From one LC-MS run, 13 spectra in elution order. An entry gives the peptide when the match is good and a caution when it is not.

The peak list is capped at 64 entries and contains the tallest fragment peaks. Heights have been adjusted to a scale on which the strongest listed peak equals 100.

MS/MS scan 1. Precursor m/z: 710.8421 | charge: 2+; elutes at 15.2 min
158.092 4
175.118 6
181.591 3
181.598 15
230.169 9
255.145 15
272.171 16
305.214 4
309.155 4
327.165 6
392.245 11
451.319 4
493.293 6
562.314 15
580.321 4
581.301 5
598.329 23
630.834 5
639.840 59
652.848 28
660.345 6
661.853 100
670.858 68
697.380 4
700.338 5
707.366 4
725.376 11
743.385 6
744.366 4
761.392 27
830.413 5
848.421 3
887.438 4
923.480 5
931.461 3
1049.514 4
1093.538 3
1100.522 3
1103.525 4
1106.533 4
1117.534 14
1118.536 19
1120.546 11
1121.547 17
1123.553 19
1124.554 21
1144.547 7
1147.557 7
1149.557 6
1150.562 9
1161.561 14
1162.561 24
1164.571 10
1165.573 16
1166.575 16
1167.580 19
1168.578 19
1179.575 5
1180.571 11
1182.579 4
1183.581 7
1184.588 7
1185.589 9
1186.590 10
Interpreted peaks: y1 = 175.118, y2 = 272.171, y5 = 598.329, y6 = 761.392, b1 = 392.245, b2 = 493.293, y1-NH3 = 158.092, y2-NH3 = 255.145, y5-H2O = 580.321, y5-NH3 = 581.301, y6-H2O = 743.385, y6-NH3 = 744.366, y7-H3PO4 = 830.413, y8-H3PO4 = 931.461, b3-H3PO4 = 562.314, b4-H3PO4 = 725.376, b6-H3PO4 = 923.480, prec-H3PO4++ = 661.853, int. PTQ-H2O = 309.155, int. PTQ = 327.165, tag ion = 305.214
Interpretation: (tmtpro)-STS(ph)YPTQPR
How sure: 0.98
Species: Mus musculus

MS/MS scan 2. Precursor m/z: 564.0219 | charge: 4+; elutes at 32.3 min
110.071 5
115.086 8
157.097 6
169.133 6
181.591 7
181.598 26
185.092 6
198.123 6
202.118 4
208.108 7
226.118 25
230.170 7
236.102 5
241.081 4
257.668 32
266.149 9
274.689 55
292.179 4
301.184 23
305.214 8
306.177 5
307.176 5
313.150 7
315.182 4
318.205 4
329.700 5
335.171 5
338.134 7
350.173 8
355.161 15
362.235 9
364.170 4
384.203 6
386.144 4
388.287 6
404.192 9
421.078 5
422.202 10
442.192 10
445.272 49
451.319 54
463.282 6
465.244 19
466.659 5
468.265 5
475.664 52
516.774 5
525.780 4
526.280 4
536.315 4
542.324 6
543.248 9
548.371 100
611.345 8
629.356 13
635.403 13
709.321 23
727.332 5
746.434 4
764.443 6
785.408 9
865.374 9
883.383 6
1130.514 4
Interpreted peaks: y1 = 451.319, y2 = 548.371, y2++ = 274.689, y3 = 635.403, y3++ = 318.205, y4 = 764.443, b1 = 362.235, b2 = 543.248, b4 = 727.332, y4-H2O = 746.434, b2-H3PO4 = 445.272, b3-H3PO4 = 542.324, b4-H3PO4 = 629.356, b4-H2O = 709.321, b6-H3PO4 = 883.383, int. PS-CO = 157.097, int. PS = 185.092, int. PQ-CO = 198.123, int. PQ = 226.118, int. SPQ = 313.150, int. PQE = 355.161, int. SPQE = 442.192, tag ion = 305.214
Interpretation: (tmtpro)-GT(ph)PSSS(ph)PVSPQESPK(tmtpro)
How sure: 0.75
Not ruled out: (tmtpro)-GT(ph)PSS(ph)SPVSPQESPK(tmtpro) (prob. 0.15); (tmtpro)-GT(ph)PSSSPVS(ph)PQESPK(tmtpro) (prob. 0.10)
Species: Mus musculus

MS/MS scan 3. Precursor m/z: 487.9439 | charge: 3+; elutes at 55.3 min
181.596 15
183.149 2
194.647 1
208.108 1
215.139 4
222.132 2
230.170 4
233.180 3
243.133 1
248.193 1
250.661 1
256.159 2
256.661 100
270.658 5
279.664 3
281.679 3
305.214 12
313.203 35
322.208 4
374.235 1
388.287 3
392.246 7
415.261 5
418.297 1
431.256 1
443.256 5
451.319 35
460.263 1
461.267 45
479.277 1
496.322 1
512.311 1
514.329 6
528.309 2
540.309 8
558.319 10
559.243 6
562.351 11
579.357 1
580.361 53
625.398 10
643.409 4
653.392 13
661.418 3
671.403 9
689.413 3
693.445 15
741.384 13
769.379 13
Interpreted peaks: y1 = 451.319, y2 = 580.361, y3 = 693.445, b1 = 392.246, b2 = 559.243, b4 = 769.379, y2-H2O = 562.351, y2-H2O++ = 281.679, b2-H3PO4 = 461.267, b3-H3PO4 = 558.319, b4-H3PO4 = 671.403, a4 = 741.384, int. IE-CO = 215.139, int. IE = 243.133, tag ion = 305.214
Interpretation: (tmtpro)-SS(ph)PLIEK(tmtpro)
How sure: 0.98
Species: Mus musculus

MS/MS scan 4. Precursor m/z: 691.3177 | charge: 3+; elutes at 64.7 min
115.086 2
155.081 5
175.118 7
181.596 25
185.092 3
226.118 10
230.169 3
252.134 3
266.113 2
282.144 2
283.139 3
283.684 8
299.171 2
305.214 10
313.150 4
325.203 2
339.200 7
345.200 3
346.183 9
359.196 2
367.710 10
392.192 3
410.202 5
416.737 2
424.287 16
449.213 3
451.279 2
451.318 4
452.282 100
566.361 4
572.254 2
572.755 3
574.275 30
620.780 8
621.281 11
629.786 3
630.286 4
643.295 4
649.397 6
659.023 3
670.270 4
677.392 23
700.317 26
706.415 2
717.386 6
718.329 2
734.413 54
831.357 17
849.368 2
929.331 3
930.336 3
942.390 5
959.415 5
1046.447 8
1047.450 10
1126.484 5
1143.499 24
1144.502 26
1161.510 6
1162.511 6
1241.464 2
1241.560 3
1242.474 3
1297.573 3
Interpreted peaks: y1 = 175.118, y3 = 346.183, y5 = 574.275, y8 = 929.331, b1 = 452.282, b3 = 677.392, b4 = 734.413, y6-H3PO4 = 643.295, y7-H3PO4 = 700.317, y8-H3PO4 = 831.357, y9-H3PO4 = 959.415, y10-H3PO4 = 1046.447, y11-H3PO4 = 1143.499, y11-H3PO4++ = 572.254, y12-H3PO4++ = 620.780, y13-H3PO4 = 1297.573, b4-NH3 = 717.386, a1 = 424.287, a3 = 649.397, a4 = 706.415, int. GP = 155.081, int. PS = 185.092, int. PQ = 226.118, int. GPP = 252.134, int. PPS = 282.144, int. PQG = 283.139, int. PSQ = 313.150, int. PPSQ = 410.202, tag ion = 305.214, y12-H3PO4++ isotope = 621.281, y8 isotope = 930.336, y10-H3PO4 isotope = 1047.450, y11-H3PO4 isotope = 1144.502
Interpretation: (tmtpro)-FPQGPPSQMGS(ph)PMGNR
How sure: 0.99
Species: Mus musculus

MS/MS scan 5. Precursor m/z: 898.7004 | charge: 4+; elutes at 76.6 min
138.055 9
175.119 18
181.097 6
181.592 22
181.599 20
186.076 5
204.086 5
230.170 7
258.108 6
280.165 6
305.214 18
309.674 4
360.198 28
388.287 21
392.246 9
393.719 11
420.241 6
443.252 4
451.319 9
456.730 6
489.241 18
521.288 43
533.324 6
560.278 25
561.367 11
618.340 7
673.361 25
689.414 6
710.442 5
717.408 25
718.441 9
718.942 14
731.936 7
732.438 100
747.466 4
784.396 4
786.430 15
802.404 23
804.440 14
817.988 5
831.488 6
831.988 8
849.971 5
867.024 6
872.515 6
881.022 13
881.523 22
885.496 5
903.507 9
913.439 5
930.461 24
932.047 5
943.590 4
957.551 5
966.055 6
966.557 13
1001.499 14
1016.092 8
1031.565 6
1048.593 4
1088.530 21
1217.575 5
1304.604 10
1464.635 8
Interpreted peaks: y1 = 175.119, y3 = 360.198, y4 = 489.241, y5 = 560.278, y6 = 673.361, y7 = 802.404, y8 = 930.461, y9 = 1001.499, y10 = 1088.530, y11 = 1217.575, y12 = 1304.604, y13 = 1464.635, b1 = 392.246, b2 = 521.288, b3 = 618.340, b4 = 717.408, b5 = 804.440, b6 = 903.507, b7 = 1031.565, b8++ = 732.438, b10++ = 831.488, b11++ = 881.022, y7-H2O = 784.396, y8-NH3 = 913.439, y8-H2O++ = 456.730, b5-H2O = 786.430, b6-H2O = 885.496, b11-NH3++ = 872.515, b13-H3PO4++ = 966.055, a4 = 689.414, int. QE = 258.108, int. QK(tmtpro) = 561.367, int. SVQK(tmtpro) = 747.466, int. PVSVQK(tmtpro) = 943.590, tag ion = 305.214, b10++ isotope = 831.988, b11++ isotope = 881.523, b13-H3PO4++ isotope = 966.557
Interpretation: (tmtpro)-SEPVSVQK(tmtpro)PTVTS(ph)VC(cam)SESAQELAEGQR
How sure: 0.65
Not ruled out: (tmtpro)-SEPVSVQK(tmtpro)PTVT(ph)SVC(cam)SESAQELAEGQR (prob. 0.30)

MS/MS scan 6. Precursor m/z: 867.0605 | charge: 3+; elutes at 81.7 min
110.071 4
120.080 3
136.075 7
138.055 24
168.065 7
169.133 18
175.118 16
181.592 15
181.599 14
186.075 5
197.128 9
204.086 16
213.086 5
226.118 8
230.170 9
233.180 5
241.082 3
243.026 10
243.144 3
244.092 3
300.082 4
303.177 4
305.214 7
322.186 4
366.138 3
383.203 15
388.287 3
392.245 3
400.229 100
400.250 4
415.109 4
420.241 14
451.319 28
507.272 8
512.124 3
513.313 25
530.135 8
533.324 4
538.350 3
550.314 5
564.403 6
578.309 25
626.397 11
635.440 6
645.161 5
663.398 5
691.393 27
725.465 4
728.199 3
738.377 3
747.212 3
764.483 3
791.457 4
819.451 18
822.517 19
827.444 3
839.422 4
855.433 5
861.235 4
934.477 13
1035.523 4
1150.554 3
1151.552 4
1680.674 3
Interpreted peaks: y1 = 175.118, y3 = 303.177, y4 = 400.229, y5 = 513.313, y6 = 626.397, y7 = 725.465, y8 = 822.517, b1 = 420.241, b2 = 507.272, b3 = 578.309, b4 = 691.393, b5 = 819.451, b6 = 934.477, b7 = 1035.523, b8 = 1150.554, y4-NH3 = 383.203, a1 = 392.245, a3 = 550.314, a4 = 663.398, a5 = 791.457, int. PV-CO = 169.133, int. PV = 197.128, int. DP = 213.086, int. PGA = 226.118, int. QD = 244.092, tag ion = 305.214, b8 isotope = 1151.552
Interpretation: (tmtpro)-DSALQDTDDS(ph)DDDPVLIPGAR
How sure: 0.99
Species: Mus musculus

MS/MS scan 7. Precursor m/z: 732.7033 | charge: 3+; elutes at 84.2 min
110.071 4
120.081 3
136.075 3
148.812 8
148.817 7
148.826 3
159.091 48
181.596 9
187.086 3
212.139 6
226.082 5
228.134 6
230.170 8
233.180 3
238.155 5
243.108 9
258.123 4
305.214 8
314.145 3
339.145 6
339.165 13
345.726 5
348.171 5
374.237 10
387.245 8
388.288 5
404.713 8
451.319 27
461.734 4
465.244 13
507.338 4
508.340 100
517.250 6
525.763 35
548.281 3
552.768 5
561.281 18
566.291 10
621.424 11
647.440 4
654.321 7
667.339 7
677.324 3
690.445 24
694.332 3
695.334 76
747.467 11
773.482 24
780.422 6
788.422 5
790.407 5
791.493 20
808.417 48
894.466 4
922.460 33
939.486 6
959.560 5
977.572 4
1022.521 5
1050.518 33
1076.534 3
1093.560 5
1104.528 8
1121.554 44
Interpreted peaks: y1 = 451.319, y2 = 508.340, y3 = 621.424, y4 = 788.422, b1 = 465.244, b2 = 566.291, b3 = 695.334, b4 = 808.417, b5 = 922.460, b6 = 1050.518, b7 = 1121.554, y4-H3PO4 = 690.445, y4-H3PO4++ = 345.726, y5-H3PO4 = 791.493, y6-H3PO4 = 977.572, b2-H2O = 548.281, b3-H2O = 677.324, b4-H2O = 790.407, b7-NH3 = 1104.528, a3 = 667.339, a4 = 780.422, a5 = 894.466, a6 = 1022.521, a7 = 1093.560, int. LN = 228.134, int. NQ = 243.108, int. AW = 258.123, int. NQA = 314.145, immonium W = 159.091, tag ion = 305.214
Interpretation: (tmtpro)-C(cam)TELNQAWTS(ph)LGK(tmtpro)
How sure: 0.99
Species: Mus musculus

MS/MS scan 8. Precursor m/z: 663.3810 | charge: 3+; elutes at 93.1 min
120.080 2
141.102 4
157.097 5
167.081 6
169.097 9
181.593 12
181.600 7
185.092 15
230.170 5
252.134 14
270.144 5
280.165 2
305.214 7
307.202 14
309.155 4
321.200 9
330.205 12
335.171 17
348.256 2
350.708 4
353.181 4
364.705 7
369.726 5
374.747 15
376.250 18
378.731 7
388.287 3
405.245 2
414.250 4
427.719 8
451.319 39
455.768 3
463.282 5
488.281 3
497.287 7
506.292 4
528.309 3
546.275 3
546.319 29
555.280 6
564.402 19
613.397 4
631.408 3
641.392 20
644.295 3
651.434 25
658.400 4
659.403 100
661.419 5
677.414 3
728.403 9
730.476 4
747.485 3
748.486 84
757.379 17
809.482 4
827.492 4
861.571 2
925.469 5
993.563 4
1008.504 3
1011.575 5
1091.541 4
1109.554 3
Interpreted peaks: y1 = 451.319, y2 = 564.402, y3 = 651.434, y4 = 748.486, y4++ = 374.747, y5 = 861.571, b1 = 376.250, b2 = 463.282, b3 = 644.295, b4 = 757.379, b6 = 925.469, y4-H2O = 730.476, b3-H3PO4 = 546.319, b4-H3PO4 = 659.403, b6-H3PO4 = 827.492, b7-H2O = 1008.504, b8-H2O = 1109.554, a1 = 348.256, int. PA-CO = 141.102, int. PS-CO = 157.097, int. PS-H2O = 167.081, int. PA = 169.097, int. PS = 185.092, int. PAT-H2O = 252.134, int. PAT = 270.144, tag ion = 305.214
Interpretation: (tmtpro)-AST(ph)LPATTLPSLK(tmtpro)
How sure: 0.95
Species: Mus musculus

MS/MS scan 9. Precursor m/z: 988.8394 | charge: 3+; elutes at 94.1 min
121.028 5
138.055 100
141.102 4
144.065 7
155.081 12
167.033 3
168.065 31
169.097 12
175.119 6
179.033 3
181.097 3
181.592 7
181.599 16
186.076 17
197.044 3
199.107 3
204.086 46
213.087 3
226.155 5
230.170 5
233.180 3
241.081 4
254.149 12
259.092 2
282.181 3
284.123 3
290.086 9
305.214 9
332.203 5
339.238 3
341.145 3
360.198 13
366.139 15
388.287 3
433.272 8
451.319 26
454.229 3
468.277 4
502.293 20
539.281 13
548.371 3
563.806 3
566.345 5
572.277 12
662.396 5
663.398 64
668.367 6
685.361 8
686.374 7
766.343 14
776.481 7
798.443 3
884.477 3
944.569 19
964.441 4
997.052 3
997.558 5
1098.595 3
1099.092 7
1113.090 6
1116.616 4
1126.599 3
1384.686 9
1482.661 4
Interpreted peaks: y1 = 451.319, y2 = 566.345, y3 = 663.398, y3++ = 332.203, y4 = 776.481, y6 = 944.569, y8 = 1116.616, b1 = 433.272, b10 = 1482.661, b2-H3PO4 = 502.293, b4-H3PO4 = 686.374, b4-H2O = 766.343, b6-H3PO4 = 884.477, b6-H2O = 964.441, b7-H3PO4 = 997.558, b8-H3PO4 = 1126.599, b10-H3PO4 = 1384.686, a2 = 572.277, int. PGV = 254.149, int. PAL = 282.181, int. EPG = 284.123, int. GDPA = 341.145, int. PGVLGD = 539.281, tag ion = 305.214
Interpretation: (tmtpro)-QS(ph)PSPTLEEEPGVLGDPALPDK(tmtpro)
How sure: 0.95
Species: Mus musculus

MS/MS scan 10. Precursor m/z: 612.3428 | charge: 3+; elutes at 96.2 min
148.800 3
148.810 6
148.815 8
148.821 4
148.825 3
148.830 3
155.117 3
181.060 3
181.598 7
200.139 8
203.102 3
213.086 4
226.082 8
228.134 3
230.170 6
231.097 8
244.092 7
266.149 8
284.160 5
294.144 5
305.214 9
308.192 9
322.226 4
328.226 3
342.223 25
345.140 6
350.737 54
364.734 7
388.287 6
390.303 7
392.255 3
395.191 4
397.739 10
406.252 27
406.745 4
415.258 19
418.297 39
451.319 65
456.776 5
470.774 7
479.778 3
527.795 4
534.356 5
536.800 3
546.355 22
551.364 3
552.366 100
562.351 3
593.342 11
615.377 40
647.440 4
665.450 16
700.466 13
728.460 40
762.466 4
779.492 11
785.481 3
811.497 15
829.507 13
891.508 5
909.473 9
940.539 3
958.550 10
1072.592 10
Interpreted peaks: y1 = 451.319, y2 = 552.366, y3 = 665.450, y4 = 779.492, b1 = 418.297, b2 = 546.355, y2-H2O = 534.356, y3-H2O = 647.440, y4-NH3 = 762.466, y5-NH3 = 891.508, b3-H3PO4 = 615.377, b4-H3PO4 = 728.460, b5-H3PO4 = 829.507, b5-H2O = 909.473, b6-H3PO4 = 958.550, b7-H3PO4 = 1072.592, a1 = 390.303, int. NL-CO = 200.139, int. TE-CO = 203.102, int. TE-H2O = 213.086, int. EN-H2O = 226.082, int. NL = 228.134, int. TE = 231.097, int. EN = 244.092, int. TEN = 345.140, tag ion = 305.214
Interpretation: (tmtpro)-LQS(ph)LTENLTK(tmtpro)
How sure: 0.99
Species: Mus musculus

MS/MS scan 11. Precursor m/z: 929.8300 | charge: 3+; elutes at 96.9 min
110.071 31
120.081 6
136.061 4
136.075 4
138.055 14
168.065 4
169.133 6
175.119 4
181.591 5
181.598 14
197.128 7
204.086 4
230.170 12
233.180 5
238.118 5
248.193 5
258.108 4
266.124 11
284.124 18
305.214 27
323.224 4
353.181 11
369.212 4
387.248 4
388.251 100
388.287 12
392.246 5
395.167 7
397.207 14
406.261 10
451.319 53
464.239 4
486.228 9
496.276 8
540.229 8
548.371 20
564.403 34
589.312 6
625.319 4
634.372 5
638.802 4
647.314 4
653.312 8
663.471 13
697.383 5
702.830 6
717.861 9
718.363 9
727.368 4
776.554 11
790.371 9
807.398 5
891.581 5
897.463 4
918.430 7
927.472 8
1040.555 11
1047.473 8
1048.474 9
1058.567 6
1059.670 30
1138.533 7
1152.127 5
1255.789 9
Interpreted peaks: y1 = 451.319, y2 = 564.403, y3 = 663.471, y4 = 776.554, y5 = 891.581, y7 = 1059.670, y9 = 1255.789, b1 = 486.228, b7 = 1138.533, b4-H3PO4 = 697.383, b6-H3PO4 = 927.472, b7-H3PO4 = 1040.555, b8-H3PO4++ = 589.312, b10-H3PO4++ = 717.861, int. PAD = 284.124, int. HQE = 395.167, int. PADL = 397.207, int. PADLV = 496.276, int. PPDTE = 540.229, int. PPDTEL = 653.312, immonium H = 110.071, tag ion = 305.214, b10-H3PO4++ isotope = 718.363
Interpretation: (tmtpro)-T(ph)PPDTELHQEPVPADLVLK(tmtpro)
How sure: 0.95
Species: Mus musculus

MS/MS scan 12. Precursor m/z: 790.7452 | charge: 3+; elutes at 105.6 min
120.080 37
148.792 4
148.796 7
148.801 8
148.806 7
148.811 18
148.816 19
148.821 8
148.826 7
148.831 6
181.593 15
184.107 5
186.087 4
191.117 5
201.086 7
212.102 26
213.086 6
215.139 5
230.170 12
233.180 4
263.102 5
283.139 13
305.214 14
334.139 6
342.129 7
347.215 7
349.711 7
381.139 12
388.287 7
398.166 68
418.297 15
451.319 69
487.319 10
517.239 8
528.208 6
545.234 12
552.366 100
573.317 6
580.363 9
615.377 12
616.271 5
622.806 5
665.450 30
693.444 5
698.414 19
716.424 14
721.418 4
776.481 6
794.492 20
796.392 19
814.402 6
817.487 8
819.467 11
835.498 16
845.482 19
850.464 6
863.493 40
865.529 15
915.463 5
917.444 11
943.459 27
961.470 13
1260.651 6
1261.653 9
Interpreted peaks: y1 = 451.319, y2 = 552.366, y3 = 665.450, y4 = 794.492, y5 = 865.529, b1 = 418.297, b4 = 814.402, b5 = 961.470, y4-H2O = 776.481, b2-H3PO4 = 487.319, b3-H3PO4 = 615.377, b4-H3PO4 = 716.424, b4-H2O = 796.392, b5-H3PO4 = 863.493, b5-H2O = 943.459, b9-H3PO4 = 1260.651, int. PN-CO = 184.107, int. NA = 186.087, int. AE = 201.086, int. PN = 212.102, int. IT = 215.139, int. DF = 263.102, int. PNA = 283.139, int. ADF = 334.139, int. PNAD = 398.166, int. PNADF = 545.234, int. PNADFA = 616.271, immonium F = 120.080, tag ion = 305.214
Interpretation: (tmtpro)-LS(ph)QTFPNADFAEITK(tmtpro)
How sure: 0.99
Species: Mus musculus

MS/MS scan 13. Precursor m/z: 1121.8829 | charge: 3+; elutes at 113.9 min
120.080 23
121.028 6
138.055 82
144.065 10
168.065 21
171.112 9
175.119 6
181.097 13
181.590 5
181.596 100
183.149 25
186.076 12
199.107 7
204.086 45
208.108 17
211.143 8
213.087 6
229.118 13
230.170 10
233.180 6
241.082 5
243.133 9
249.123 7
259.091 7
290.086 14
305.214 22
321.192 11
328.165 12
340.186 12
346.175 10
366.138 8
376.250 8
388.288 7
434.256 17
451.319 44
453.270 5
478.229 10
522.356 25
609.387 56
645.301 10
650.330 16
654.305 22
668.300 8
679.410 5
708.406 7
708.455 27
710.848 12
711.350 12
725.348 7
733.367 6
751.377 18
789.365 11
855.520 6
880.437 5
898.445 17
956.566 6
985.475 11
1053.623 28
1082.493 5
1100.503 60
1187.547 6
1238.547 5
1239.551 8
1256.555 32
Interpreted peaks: y1 = 451.319, y2 = 522.356, y3 = 609.387, y4 = 708.455, y5 = 855.520, y6 = 956.566, y7 = 1053.623, b1 = 434.256, b3 = 650.330, b4 = 751.377, b5 = 898.445, b6 = 985.475, b7 = 1100.503, b4-H2O = 733.367, b5-H2O = 880.437, b7-H2O = 1082.493, b9-H3PO4 = 1256.555, int. FPT-H2O = 328.165, int. PIE = 340.186, int. FPT = 346.175, int. PIEI = 453.270, immonium F = 120.080, tag ion = 305.214
Interpretation: (tmtpro)-ESETFSDSS(ph)PIEIIDEFPTFVSAK(tmtpro)
How sure: 0.95
Species: Mus musculus

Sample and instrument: Organism: Mus musculus. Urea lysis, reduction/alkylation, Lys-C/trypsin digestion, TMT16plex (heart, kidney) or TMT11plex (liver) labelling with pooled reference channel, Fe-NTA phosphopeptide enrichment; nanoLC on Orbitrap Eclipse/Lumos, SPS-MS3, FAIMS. The protease used was trypsin. Fragmentation technique: HCD.